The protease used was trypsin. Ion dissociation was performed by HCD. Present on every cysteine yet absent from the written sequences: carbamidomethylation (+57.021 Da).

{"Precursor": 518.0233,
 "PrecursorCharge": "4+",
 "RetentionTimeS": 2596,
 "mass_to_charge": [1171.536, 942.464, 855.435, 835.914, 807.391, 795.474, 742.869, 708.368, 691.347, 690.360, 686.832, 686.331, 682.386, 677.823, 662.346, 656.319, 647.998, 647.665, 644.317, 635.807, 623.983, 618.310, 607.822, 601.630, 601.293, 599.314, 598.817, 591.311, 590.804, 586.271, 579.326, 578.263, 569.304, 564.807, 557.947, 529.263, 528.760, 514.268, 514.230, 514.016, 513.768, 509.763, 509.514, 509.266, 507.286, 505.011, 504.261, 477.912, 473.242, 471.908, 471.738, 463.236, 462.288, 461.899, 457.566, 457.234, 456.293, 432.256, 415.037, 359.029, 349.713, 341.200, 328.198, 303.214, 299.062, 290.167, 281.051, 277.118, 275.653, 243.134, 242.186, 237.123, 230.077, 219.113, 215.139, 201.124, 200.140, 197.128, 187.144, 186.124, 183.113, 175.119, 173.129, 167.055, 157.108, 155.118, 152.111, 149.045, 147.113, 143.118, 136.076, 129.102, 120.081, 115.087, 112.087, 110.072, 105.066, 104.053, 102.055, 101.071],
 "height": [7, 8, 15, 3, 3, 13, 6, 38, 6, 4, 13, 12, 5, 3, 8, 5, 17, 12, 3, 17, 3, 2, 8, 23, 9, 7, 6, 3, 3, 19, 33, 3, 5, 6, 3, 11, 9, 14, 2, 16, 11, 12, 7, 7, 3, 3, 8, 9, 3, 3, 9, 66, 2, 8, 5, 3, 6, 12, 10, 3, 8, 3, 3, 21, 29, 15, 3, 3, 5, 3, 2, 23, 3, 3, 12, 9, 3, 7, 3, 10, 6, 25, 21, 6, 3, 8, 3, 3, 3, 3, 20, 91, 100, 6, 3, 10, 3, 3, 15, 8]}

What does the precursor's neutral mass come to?
2068.064 Da. Working: subtract the proton mass 1.00728 from the m/z, then multiply by 4.

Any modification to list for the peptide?
Nope.

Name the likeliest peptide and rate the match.
KAAGKELTVDNSFEFEKR
Probability: 99%

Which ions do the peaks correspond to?
175.119 -> y1 +R, 303.214 -> y2 +K, 152.111 -> y2^2, 432.256 -> y3 +E, 579.326 -> y4 +F, 290.167 -> y4^2, 708.368 -> y5 +E, 855.435 -> y6 +F, 942.464 -> y7 +S, 471.738 -> y7^2, 528.760 -> y8^2 +N, 1171.536 -> y9 +D, 586.271 -> y9^2, 635.807 -> y10^2 +V, 686.331 -> y11^2 +T, 742.869 -> y12^2 +L, 807.391 -> y13^2 +E, 623.983 -> y16^3 +AGK, 647.665 -> y17^3 +A, 200.140 -> b2 +KA, 328.198 -> b4 +AG, 456.293 -> b5 +K, 349.713 -> b7^2 +EL, 507.286 -> b10^2 +TVD, 607.822 -> b12^2 +NS, 157.108 -> y1-H2O, 690.360 -> y5-H2O, 691.347 -> y5-NH3, 677.823 -> y11-NH3^2, 183.113 -> b2-NH3, 341.200 -> b7-NH3^2, 598.817 -> b12-H2O^2, 599.314 -> b12-NH3^2, 513.768 -> precursor-NH3^4, 173.129 -> internal-TV-CO, 186.124 -> internal-GK, 187.144 -> internal-LT-CO, 197.128 -> internal-LT-H2O, 201.124 -> internal-TV, 215.139 -> internal-LT, 230.077 -> internal-DN, 243.134 -> internal-EL, 277.118 -> internal-FE, 102.055 -> Imm-E, 112.087 -> Imm-R-NH3, 120.081 -> Imm-F, 514.016 -> precursor-NH3^4 isotope, 514.268 -> precursor-NH3^4 2nd isotope, 529.263 -> y8^2 isotope, 647.998 -> y17^3 isotope, 686.832 -> y11^2 isotope

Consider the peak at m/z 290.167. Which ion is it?
The peak at m/z 290.167 is the ion y4^2, which here means the last 4 residues (FEKR), charge 2+.